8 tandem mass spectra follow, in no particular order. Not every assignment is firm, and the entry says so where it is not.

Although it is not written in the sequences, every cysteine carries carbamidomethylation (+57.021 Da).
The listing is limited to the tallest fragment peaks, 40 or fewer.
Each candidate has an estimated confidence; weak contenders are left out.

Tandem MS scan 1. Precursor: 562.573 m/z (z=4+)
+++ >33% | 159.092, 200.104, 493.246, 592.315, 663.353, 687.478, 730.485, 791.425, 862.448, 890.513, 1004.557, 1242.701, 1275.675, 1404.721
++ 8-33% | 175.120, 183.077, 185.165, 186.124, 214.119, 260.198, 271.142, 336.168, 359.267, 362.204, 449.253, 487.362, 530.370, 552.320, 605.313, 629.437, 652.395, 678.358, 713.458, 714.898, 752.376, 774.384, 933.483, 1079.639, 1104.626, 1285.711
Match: VKHPSEIVNVGDEITVK[Carbamyl]VLK
Match confidence: high, 90%
Calculated mass: 2246.2634 Da; Bonds covered: 11 of 19; Protein's organism: Enterobacter cloacae
Explained peaks: 260.20 = y2, 359.27 = y3, 530.37 = y4, 629.44 = y5, 730.49 = y6, 678.36 = b6, 890.51 = b8, 1004.56 = b9, 552.32 = b10++, 1275.68 = b12, 1404.72 = b13, 713.46 = y6-NH3, 186.12 = int(VN-CO), 214.12 = int(VN), 271.14 = int(NVG)

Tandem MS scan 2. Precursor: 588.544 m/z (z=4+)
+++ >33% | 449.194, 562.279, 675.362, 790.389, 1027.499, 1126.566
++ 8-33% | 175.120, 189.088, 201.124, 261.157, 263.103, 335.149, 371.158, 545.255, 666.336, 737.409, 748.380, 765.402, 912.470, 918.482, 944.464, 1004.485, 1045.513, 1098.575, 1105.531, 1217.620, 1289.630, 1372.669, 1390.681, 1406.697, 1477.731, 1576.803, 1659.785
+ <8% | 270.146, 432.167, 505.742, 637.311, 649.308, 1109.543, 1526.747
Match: KTHNQGVFDVYTK[Carbamyl]DILNCR
Match confidence: high, 90%
Calculated mass: 2350.1488 Da; Bonds covered: 13 of 18
Explained peaks: 175.12 = y1, 335.15 = y2, 449.19 = y3, 562.28 = y4, 675.36 = y5, 790.39 = y6, 666.34 = b6, 765.40 = b7, 912.47 = b8, 1027.50 = b9, 1126.57 = b10, 1289.63 = b11, 1390.68 = b12, 432.17 = y3-NH3, 545.26 = y4-NH3, 944.46 = y7-NH3, 1045.51 = y8-NH3, 649.31 = b6-NH3, 748.38 = b7-NH3, 505.74 = b9-NH3++, 1109.54 = b10-NH3, 1372.67 = b12-H2O, 1659.79 = b14-NH3, 737.41 = a7, 1098.58 = a10, 263.10 = int(FD)

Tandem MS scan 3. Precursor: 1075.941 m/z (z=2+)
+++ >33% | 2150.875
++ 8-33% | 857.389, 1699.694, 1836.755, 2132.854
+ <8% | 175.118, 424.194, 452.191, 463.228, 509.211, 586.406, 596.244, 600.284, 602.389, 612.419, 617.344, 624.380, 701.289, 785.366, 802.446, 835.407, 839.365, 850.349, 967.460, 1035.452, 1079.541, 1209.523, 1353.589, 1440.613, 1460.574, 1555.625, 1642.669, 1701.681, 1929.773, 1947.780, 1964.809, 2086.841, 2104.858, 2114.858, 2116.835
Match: GEQHGSS[Formyl]SGSSSSYGQHGSGSR
Match confidence: high, 85%
Calculated mass: 2149.8645 Da; Bonds covered: 13 of 21; Protein's organism: Homo sapiens
Explained peaks: 175.12 = y1, 463.23 = y5, 600.28 = y6, 785.37 = y8, 1035.45 = y10, 1209.52 = y12, 1353.59 = y14, 1440.61 = y15, 1555.63 = y16, 1642.67 = y17, 1699.69 = y18, 850.35 = y18++, 1836.76 = y19, 1964.81 = y20, 452.19 = b4, 509.21 = b5, 596.24 = b6, 1947.78 = y20-NH3, 424.19 = a4, 2150.88 = parent

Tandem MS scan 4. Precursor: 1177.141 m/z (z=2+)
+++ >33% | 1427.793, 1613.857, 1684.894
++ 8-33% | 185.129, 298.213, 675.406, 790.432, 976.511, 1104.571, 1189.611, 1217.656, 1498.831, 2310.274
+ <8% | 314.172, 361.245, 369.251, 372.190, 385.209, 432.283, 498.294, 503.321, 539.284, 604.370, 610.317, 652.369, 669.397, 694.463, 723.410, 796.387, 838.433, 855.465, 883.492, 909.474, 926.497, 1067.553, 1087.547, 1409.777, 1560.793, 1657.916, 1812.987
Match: AILAEK[Carbamyl]ADAPLIQWDATAATLK
Match confidence: high, 90%
Calculated mass: 2352.2689 Da; Bonds covered: 17 of 21; Protein's organism: Enterobacter cloacae
Explained peaks: 361.25 = y3, 432.28 = y4, 503.32 = y5, 604.37 = y6, 675.41 = y7, 790.43 = y8, 976.51 = y9, 1104.57 = y10, 1217.66 = y11, 1427.79 = y13, 1498.83 = y14, 1613.86 = y15, 1684.89 = y16, 185.13 = b2, 298.21 = b3, 369.25 = b4, 498.29 = b5, 669.40 = b6, 855.47 = b8, 926.50 = b9, 1087.55 = y10-NH3, 1409.78 = y13-H2O, 652.37 = b6-NH3, 723.41 = b7-NH3, 838.43 = b8-NH3, 909.47 = b9-NH3, 314.17 = int(LAE), 372.19 = int(AEK[Carbamyl])

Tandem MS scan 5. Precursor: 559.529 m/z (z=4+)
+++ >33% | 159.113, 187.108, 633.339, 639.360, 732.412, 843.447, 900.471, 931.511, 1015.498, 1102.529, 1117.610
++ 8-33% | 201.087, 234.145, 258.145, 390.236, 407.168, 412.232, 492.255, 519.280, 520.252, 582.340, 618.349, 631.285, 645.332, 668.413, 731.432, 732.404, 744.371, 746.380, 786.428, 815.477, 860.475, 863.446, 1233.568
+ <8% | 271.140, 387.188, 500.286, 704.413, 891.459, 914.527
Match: AAQPGDHILVMSN[Deamidated]GGFGGIHQK
Match confidence: high, 90%
Calculated mass: 2234.0902 Da; Bonds covered: 10 of 21
Explained peaks: 412.23 = y3, 582.34 = y5, 639.36 = y6, 786.43 = y7, 843.45 = y8, 900.47 = y9, 1015.50 = y10, 1102.53 = y11, 1233.57 = y12, 271.14 = b3, 258.15 = y2-NH3, 407.17 = int(PGDH), 520.25 = int(PGDHI), 633.34 = int(PGDHIL)

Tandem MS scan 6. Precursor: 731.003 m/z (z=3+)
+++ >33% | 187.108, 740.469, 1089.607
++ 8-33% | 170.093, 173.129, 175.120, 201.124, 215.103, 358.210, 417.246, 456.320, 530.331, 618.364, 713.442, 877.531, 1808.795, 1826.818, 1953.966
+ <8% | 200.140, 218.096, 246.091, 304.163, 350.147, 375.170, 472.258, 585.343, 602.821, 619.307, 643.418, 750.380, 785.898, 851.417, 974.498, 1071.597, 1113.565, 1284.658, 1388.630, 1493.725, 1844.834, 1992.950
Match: DVTTGDTLCDPDHPIILER and an aluminium ion in place of three protons (+23.958 Da), position not fixed by the fragments
Match confidence: high, 90%
Explained peaks: 175.12 = y1, 304.16 = y2, 417.25 = y3, 530.33 = y4, 643.42 = y5, 740.47 = y6, 877.53 = y7, 1113.57 = y9, 1388.63 = y11, 215.10 = b2, 187.11 = a2, 173.13 = int(VT-CO), 201.12 = int(VT), 375.17 = int(TLC)

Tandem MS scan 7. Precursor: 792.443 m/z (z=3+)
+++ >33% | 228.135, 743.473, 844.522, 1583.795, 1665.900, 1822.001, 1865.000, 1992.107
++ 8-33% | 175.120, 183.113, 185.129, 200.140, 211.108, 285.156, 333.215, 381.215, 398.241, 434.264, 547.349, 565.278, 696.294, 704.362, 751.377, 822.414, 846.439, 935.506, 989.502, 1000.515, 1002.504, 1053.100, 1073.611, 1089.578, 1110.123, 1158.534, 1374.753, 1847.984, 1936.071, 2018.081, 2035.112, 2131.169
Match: INLGIGVYK[Carbamyl]DETGKTPVLTSVK
Match confidence: very low, 20%
Alternatives: INLGIGVYKDETGK[Carbamyl]TPVLTSVK (very low, 15%)
Too few site-determining ions to place the modification firmly.
Explained peaks for the first candidate: 333.22 = y3, 434.26 = y4, 547.35 = y5, 743.47 = y7, 844.52 = y8, 1374.75 = y13, 1865.00 = y17, 2035.11 = y19, 228.14 = b2, 398.24 = b4, 846.44 = y15-NH3++, 1847.98 = y17-NH3, 2018.08 = y19-NH3, 2131.17 = y20-NH3, 211.11 = b2-NH3, 381.22 = b4-NH3, 200.14 = a2, 285.16 = int(NLG)

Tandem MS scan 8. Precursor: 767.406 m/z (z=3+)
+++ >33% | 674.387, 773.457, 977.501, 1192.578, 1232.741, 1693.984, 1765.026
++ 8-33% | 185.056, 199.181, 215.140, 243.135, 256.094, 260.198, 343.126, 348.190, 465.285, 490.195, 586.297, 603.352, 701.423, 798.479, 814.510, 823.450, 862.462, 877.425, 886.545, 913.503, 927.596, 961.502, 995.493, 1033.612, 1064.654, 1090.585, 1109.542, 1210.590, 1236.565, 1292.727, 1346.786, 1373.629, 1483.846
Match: not identified

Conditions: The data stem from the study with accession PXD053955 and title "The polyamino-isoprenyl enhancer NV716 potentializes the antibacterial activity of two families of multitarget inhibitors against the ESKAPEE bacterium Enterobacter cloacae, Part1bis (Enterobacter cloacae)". In terms of species, the sample is from Enterobacter cloacae. The sample was digested using trypsin. The instrument in this experiment was Q Exactive Plus. Note that fragments of known charge are reported as if singly charged.